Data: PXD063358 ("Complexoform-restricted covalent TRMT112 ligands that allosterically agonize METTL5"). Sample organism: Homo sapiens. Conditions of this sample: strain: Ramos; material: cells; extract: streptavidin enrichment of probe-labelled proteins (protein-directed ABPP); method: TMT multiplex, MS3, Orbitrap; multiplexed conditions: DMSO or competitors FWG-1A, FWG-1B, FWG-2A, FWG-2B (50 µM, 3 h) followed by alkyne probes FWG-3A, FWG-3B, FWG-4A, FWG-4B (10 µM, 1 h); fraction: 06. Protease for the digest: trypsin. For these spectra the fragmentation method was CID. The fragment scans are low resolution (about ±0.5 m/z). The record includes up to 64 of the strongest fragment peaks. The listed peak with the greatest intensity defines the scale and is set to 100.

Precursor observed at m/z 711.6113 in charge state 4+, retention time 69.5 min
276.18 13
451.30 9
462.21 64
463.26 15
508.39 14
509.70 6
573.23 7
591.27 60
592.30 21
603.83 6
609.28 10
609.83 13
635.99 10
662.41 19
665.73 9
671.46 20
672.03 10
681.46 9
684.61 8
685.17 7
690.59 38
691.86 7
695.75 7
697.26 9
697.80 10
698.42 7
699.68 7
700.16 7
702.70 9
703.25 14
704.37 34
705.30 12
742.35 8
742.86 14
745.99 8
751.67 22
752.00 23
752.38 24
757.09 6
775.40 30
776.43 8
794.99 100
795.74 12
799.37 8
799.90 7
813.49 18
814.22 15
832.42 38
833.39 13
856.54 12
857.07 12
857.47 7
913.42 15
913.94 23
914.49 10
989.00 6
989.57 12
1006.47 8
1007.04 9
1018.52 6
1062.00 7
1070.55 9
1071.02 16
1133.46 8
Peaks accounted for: 276.18 -> y2; 462.21 -> y4; 463.26 -> y4 iso1; 509.70 -> y9++; 573.23 -> y5-H2O; 591.27 -> y5; 592.30 -> y5 iso1; 681.46 -> y12++; 690.59 -> b15+++; 704.37 -> y6; 705.30 -> y6 iso1; 752.00 -> b17+++; 775.40 -> y7; 776.43 -> y7 iso1; 794.99 -> b18+++; 799.37 -> b11++; 832.42 -> y8; 833.39 -> y8 iso1; 857.07 -> b20+++; 913.94 -> b13++; 1006.47 -> b14++; 1018.52 -> y9; 1071.02 -> b16++; 1133.46 -> y10
Best hit: YPALHK[TMTpro]PENQDIDWGALEGETR (prob. 0.99)
Modified residues: a TMTpro tag on K6 | Chemical formula: C120[13C]7H192N32[15N]2O40 | Monoisotopic mass: 2842.4211 Da | Precursor mass error: -1.7 ppm | Share of listed intensity explained: 57% | Bond coverage: 10 of 21 | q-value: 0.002 | Protein's organism: Homo sapiens | Neutral mass: 2842.416 Da